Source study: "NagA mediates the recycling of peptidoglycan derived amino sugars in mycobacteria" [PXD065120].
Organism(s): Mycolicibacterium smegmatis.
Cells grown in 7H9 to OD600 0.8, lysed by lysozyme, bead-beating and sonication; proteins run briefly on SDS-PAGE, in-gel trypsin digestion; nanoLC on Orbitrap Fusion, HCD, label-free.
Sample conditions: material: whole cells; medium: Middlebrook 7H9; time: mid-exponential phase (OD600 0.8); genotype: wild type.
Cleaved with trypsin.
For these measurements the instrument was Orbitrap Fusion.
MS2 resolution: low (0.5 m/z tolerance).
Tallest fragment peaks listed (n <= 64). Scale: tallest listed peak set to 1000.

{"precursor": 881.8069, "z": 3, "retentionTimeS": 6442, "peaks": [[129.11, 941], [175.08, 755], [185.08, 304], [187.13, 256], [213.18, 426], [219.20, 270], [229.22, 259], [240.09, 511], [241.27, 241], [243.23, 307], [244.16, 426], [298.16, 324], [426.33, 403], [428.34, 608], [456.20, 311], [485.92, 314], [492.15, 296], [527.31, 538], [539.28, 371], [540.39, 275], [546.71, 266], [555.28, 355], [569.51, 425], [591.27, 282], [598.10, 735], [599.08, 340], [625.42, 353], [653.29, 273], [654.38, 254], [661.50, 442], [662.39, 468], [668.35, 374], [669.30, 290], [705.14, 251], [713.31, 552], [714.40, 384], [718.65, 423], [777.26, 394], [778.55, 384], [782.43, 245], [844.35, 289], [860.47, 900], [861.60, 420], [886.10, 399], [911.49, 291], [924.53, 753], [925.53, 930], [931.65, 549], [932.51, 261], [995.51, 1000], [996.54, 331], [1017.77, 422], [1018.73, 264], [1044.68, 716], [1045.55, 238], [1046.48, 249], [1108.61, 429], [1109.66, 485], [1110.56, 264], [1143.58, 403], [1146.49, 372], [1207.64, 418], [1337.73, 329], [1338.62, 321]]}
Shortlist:
1. LEKPEAIENLEAVVLAFDAVM[+15.9949]VAR [high, 99%]
Modifications: oxidation on M21
Elemental formula: C118H195N29O37S
Theoretical neutral mass: 2642.3989 Da
Precursor mass error: -0.0 ppm
Bonds covered: 13 of 23
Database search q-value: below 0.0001
Species: Mycolicibacterium smegmatis
Annotated peaks:
ion	m/z
y9+	995.51
b16++	860.47
y1+	175.08
y8+	924.53
y6+	662.39
y10+	1108.61
b10++	569.51
y11+	1207.64
b6+	668.35
y9+ isotope	996.54
b12+	1337.73
b12+ isotope	1338.62
b2+	243.23
y4+	492.15
y23+++	844.35
y5+	591.27
y2-NH3+	229.22